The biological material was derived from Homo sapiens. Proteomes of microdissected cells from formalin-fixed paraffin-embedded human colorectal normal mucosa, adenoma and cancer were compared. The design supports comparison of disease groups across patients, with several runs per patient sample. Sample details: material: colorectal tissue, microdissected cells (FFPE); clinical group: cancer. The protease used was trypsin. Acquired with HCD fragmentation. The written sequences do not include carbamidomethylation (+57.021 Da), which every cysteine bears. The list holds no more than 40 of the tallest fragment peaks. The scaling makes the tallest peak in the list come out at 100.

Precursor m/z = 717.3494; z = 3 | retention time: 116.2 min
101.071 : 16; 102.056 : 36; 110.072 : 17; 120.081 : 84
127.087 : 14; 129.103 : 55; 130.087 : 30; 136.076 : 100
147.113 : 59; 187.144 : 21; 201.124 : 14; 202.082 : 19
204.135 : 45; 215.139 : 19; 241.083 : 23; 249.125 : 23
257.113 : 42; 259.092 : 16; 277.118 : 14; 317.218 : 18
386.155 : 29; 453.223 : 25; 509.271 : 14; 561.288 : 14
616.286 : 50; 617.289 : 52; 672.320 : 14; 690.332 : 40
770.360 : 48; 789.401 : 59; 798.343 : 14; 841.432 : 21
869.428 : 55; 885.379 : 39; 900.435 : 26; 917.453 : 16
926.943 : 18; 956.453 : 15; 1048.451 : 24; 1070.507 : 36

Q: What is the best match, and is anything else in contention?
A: (pyro)-QQGRYPGVSNYQVEEDIGK 99%

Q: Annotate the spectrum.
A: 101.071 immonium Q | 102.056 immonium E | 129.103 y1-H2O+ | 130.087 y1-NH3+ | 136.076 immonium Y | 147.113 y1+ | 202.082 int(SN) | 204.135 y2+ | 241.083 int(EE-H2O) | 259.092 int(EE) | 317.218 y3+ | 453.223 b4+ | 561.288 y5+ | 616.286 b5+ | 617.289 b11++ | 672.320 y6-H2O+ | 690.332 y6+ | 770.360 b7+ | 789.401 y7+ | 841.432 a8+ | 869.428 b8+ | 900.435 y8-NH3+ | 917.453 y8+ | 956.453 b9+ | 1070.507 b10+

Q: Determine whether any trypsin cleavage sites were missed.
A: Missed sites: 1, after R4.

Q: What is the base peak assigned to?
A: The ion immonium Y gives the peak at m/z 136.076; it corresponds to the immonium ion of tyrosine.